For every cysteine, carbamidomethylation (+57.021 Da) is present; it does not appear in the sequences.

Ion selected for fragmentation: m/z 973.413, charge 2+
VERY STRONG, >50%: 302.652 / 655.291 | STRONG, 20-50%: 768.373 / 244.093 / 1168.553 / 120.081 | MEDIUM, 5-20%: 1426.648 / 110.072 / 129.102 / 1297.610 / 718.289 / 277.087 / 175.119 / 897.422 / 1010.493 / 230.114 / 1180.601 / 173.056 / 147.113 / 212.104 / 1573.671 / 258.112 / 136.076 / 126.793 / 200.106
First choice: DGAEM(ox)EEGTLEIGMEYR (prob. 99%)
Mods: oxidation on M5
Formula: C79H124N20O33S2
Matched intensity: 51%
Cleavages seen: 11 of 16
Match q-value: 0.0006
Protein's organism: Brachypodium distachyon
Observed mass: 1944.811 Da
Marked peaks: 136.08 (Imm-Y) | 173.06 (b2) | 175.12 (y1) | 244.09 (b3) | 277.09 (int(EM(ox))) | 655.29 (y5) | 768.37 (y6) | 897.42 (y7) | 1010.49 (y8) | 1168.55 (y10) | 1297.61 (y11) | 1426.65 (y12) | 1573.67 (y13)

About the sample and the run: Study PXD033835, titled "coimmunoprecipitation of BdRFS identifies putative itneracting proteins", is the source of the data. The sample was prepared from Brachypodium distachyon. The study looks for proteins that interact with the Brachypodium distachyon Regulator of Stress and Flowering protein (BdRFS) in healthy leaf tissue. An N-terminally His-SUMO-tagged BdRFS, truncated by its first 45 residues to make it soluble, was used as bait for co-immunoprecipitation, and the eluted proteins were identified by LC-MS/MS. The sample: material: leaf; health: healthy; extract: co-immunoprecipitation eluate, in-gel trypsin digest. The peptides come from proteins digested with trypsin. MS/MS on Q Exactive HF, fragmentation by HCD.